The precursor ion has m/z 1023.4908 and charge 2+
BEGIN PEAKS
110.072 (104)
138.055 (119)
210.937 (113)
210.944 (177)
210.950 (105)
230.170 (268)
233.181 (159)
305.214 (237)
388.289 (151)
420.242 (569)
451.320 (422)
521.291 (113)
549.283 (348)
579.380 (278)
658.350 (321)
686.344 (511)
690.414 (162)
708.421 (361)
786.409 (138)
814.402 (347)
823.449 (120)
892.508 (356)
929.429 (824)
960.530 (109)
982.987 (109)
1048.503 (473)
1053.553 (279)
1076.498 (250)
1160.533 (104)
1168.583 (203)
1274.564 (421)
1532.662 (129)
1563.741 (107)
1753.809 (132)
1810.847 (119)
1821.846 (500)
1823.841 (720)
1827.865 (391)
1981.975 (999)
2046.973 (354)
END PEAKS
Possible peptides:
* [TMTpro]-DEHQDFM[Oxidation]DEQK[TMTpro]	99%
Mods: a TMTpro tag on the N-terminus, oxidation on M7 and a TMTpro tag on K11
Mass error: +0.7 ppm
Taxon: Homo sapiens
Stretches of unproven order: none
What each peak is: [(110.072, "immonium H"), (305.214, "cleaved tag"), (420.242, "b1"), (451.320, "y1"), (521.291, "a2"), (549.283, "b2"), (579.380, "y2"), (658.350, "a3"), (686.344, "b3"), (690.414, "y3-H2O"), (708.421, "y3"), (786.409, "a4"), (814.402, "b4"), (823.449, "y4"), (929.429, "b5"), (1048.503, "a6"), (1053.553, "y6-CH4SO"), (1076.498, "b6"), (1168.583, "y7-CH4SO"), (1274.564, "b8-CH4SO")]

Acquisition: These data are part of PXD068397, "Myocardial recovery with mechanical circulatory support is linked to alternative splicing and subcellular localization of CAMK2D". The sample derives from Homo sapiens. The digesting enzyme was trypsin. Instrument used: Q Exactive HF-X. Multiply charged fragments may be listed at their singly charged m/z, since the data were charge-deconvoluted.